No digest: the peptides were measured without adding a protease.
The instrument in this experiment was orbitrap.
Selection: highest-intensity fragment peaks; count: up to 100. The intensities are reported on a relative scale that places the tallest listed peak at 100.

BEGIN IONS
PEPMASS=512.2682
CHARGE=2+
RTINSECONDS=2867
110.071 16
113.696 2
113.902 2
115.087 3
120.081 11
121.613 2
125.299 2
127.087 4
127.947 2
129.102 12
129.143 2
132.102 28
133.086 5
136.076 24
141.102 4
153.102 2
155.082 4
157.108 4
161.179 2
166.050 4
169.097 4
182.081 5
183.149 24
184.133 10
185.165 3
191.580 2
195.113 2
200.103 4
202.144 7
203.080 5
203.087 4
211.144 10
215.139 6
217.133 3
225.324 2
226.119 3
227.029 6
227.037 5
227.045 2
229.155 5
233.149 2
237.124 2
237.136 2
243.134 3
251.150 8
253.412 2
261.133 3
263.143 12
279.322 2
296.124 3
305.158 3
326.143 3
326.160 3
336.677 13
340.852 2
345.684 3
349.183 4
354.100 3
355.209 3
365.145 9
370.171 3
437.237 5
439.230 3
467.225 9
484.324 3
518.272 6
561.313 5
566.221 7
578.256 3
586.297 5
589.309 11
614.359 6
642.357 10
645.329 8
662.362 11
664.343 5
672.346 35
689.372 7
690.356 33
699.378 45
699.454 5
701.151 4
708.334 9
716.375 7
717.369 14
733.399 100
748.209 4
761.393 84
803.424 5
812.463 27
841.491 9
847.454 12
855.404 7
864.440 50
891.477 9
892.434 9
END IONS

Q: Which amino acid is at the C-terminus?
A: L/I, leucine or isoleucine.

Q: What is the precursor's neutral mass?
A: In daltons, 1022.522, from (m/z − 1.00728) × 2.

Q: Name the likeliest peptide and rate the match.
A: RPTYATAML (confidence 99%)

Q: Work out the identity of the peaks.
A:
- a7, 733.399
- b7, 761.393
- a8, 864.440
- b6-H2O, 672.346
- b6, 690.356
- y1, 132.102
- imm. Y, 136.076
- b6-H2O^2+, 336.677
- y2, 263.143
- a6, 662.362
- b5, 589.309
- b8, 892.434
- b4, 518.272
- a5, 561.313
- b6^2+, 345.684
- b3, 355.209
- b2-NH3, 237.136

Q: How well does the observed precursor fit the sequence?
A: The computed m/z is 512.2682; the error is therefore -0.1 ppm.

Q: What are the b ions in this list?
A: b3, b4, b5, b6, b7 and b8.

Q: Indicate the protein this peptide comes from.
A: Unconventional myosin-VI (MYO6, Q9UM54), residues 1281 to 1289.

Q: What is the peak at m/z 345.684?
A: m/z 345.684, ion b6^2+, the first 6 residues (RPTYAT), charge 2+.